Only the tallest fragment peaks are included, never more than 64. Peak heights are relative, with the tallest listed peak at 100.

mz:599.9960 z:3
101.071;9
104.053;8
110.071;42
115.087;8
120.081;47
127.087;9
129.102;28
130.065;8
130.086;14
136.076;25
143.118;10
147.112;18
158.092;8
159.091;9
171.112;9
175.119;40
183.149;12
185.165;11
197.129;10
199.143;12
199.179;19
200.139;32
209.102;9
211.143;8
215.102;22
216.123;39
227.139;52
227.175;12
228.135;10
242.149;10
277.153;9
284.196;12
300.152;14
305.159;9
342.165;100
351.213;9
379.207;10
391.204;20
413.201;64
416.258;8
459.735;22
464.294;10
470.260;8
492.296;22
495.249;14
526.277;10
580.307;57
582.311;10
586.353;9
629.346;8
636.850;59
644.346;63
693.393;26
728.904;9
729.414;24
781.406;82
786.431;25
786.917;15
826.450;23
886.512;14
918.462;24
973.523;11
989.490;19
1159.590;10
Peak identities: y1 (175.12); y3 (416.26); y6 (644.35); y7 (781.41); y7 2+ (391.20); y8 (918.46); y8 2+ (459.74); y9 (989.49); y9 2+ (495.25); y11 (1159.59); y11 2+ (580.31); y12 2+ (636.85); y13 2+ (693.39); y14 2+ (728.90); y15 2+ (786.43); b2 (227.14); b3 (342.17); b4 (413.20); b5 (526.28); y1-NH3 (158.09); a2 (199.14); int LG-CO (143.12); int LG (171.11); int IL-CO (199.18); int AH (209.10); int VD (215.10); int IL (227.18); int QL (242.15); int ILG (284.20); int GLAH (379.21); imm. Q (101.07); imm. H (110.07)
What it could be:
#1 [+27.9949]-VVDAILGLAHHGNGQLR, highly likely, 85%
#2 other, less likely, 15%
Modified residues: formylation on the N-terminus
Formula: C78H128N26O23
Precursor error: +0.9 ppm
Explained intensity: 64%
Cleavages seen: 11 of 16
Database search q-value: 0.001
Protein match: Probable cysteine--tRNA ligase, mitochondrial (CARS2, Q9HA77)
Residues: 419-435
Species: Homo sapiens
Neutral mass: 1796.966 Da
Stretches of unproven order: V1-V2, G7-L8, G12-G14, Q15-L16

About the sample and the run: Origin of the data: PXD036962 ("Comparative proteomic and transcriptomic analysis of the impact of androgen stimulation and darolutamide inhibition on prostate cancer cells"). Source organism: Homo sapiens. Sample conditions: strain: VCaP; material: prostate cancer cell line. The proteins underwent trypsin digestion. Fragment spectra were generated by HCD and measured on Q Exactive Plus.